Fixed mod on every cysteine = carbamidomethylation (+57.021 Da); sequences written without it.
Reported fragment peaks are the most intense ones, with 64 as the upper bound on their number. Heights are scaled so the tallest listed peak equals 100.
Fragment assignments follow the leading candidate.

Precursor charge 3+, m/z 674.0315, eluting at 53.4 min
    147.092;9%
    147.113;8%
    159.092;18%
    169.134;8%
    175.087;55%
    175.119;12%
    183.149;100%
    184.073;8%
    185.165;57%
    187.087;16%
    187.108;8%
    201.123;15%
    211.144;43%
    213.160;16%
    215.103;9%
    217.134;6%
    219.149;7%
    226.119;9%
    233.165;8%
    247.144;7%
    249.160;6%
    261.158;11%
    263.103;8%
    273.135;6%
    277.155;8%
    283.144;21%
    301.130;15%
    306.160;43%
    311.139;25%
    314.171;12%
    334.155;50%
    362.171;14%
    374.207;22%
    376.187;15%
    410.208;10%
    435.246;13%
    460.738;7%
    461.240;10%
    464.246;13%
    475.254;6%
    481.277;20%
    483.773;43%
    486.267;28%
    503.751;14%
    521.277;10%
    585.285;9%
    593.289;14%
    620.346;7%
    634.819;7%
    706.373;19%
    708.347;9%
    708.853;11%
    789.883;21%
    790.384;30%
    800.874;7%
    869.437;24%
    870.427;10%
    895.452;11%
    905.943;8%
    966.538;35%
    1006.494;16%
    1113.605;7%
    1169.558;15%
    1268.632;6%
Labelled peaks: y1 = 147.113, y2 = 261.158, y4 = 486.267, y8++ = 435.246, y9 = 966.538, y9++ = 483.773, y10 = 1113.605, b2 = 334.155, y9-NH3++ = 475.254, a2 = 306.160, internal DVV = 314.171, internal FDV = 362.171, internal LFD = 376.187, internal FDVV = 461.240, internal PPSAK = 481.277, immonium W = 159.092
Proposed peptide: FWLFDVVFPPSAKPQNK (prob. 90%)
PTMs: none
Precursor mass error: +5.4 ppm
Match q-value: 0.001
Specificity: one end was not made by the enzyme
Order not fixed by the main ion series: F1-W2, L3-V7, P10-K13, P14-Q15

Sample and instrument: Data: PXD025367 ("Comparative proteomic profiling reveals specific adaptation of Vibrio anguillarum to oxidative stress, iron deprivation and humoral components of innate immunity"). Recorded for this sample: organism: Vibrio anguillarum. The protease used was trypsin. Fragmentation by HCD; spectra measured on Q Exactive.